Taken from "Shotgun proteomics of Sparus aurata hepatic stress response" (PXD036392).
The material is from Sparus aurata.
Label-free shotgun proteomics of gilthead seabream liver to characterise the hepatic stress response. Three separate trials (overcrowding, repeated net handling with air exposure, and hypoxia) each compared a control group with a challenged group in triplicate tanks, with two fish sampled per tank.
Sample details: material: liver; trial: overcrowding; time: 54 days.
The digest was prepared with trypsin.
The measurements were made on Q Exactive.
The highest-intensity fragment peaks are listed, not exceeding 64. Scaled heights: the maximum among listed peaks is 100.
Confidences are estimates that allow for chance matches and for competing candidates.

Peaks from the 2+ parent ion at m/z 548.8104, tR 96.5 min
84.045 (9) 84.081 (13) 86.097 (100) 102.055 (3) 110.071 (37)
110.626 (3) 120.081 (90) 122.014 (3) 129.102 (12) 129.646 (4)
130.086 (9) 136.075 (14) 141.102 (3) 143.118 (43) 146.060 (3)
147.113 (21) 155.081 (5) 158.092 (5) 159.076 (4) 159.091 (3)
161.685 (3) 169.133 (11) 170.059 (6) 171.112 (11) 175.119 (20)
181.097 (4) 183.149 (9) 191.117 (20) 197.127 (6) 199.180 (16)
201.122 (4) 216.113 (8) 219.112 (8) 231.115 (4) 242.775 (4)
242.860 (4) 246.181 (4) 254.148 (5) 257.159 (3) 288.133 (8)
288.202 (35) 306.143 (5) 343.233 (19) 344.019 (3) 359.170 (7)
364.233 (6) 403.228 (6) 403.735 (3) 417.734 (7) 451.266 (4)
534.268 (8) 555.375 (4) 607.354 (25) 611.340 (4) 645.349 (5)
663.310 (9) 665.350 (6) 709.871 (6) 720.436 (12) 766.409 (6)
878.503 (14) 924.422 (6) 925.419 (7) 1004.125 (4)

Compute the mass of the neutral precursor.
Multiplying (m/z − 1.00728) by 2 gives a neutral mass of 1095.606 Da.

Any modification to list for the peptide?
None to report.

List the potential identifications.
- FASALGVYLR (99%)

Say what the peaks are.
immonium L/I at 86.097, immonium F at 120.081, immonium Y at 136.075, int. LG-CO at 143.118, y(1)-NH3 at 158.092, int. AS at 159.076, int. LG at 171.112, y(1) at 175.119, a(2) at 191.117, b(2) at 219.112, b(3)-H2O at 288.133, y(2) at 288.202, b(3) at 306.143, b(4)-H2O at 359.170, y(3) at 451.266, y(5) at 607.354, y(6) at 720.436, y(8) at 878.503

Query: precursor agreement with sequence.
The calculated value is m/z 548.8111, and the resulting error is -1.3 ppm.

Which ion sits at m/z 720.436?
m/z 720.436 is due to y(6), that is, the last 6 residues (LGVYLR), charge 1+.

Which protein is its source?
6-phosphofructo-2-kinase/fructose-2,6-bisphosphatase-like (LOC115584966, A0A671YZI7), residues 285 to 294 (other genes whose proteins hold it: 2).

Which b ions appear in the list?
b2 and b3.